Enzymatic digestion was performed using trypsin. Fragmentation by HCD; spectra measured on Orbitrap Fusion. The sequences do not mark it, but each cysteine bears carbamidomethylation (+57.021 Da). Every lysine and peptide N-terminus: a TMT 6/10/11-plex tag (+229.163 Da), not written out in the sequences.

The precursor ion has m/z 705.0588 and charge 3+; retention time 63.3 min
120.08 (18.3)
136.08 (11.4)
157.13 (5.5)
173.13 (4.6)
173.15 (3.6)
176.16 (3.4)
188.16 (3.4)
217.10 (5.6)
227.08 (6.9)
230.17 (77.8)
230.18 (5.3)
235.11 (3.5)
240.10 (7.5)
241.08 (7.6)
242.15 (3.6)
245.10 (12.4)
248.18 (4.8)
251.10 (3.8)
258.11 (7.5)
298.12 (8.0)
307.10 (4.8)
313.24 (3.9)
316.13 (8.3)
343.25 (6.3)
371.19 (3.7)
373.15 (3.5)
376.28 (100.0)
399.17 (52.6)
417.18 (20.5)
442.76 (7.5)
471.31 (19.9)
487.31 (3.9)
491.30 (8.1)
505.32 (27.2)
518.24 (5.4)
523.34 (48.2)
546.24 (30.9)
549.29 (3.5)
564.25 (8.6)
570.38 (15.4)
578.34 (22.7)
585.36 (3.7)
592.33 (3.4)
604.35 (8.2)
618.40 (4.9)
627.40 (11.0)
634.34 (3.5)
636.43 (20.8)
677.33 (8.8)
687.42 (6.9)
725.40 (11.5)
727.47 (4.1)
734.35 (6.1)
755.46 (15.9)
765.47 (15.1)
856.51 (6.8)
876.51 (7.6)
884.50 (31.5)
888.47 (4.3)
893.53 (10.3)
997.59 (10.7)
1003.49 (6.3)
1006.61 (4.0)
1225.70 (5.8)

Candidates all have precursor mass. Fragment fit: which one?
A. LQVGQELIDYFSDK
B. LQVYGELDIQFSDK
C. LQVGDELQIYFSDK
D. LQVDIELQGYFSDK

Candidate A: LQVGQELIDYFSDK. Looking at matched b and y ions, we get 14 for A, 7 for B, 10 for C and 9 for D.

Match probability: 99%
Fragment matches: 120.08 -> F immonium, 136.08 -> Y immonium, 230.17 -> whole tag, 343.25 -> b1, 371.19 -> int(QEL), 376.28 -> y1, 471.31 -> b2, 491.30 -> y2, 570.38 -> b3, 578.34 -> y3, 627.40 -> b4, 725.40 -> y4, 727.47 -> a5, 755.46 -> b5, 856.51 -> a6, 884.50 -> b6, 888.47 -> y5, 997.59 -> b7, 1003.49 -> y6, 1225.70 -> b9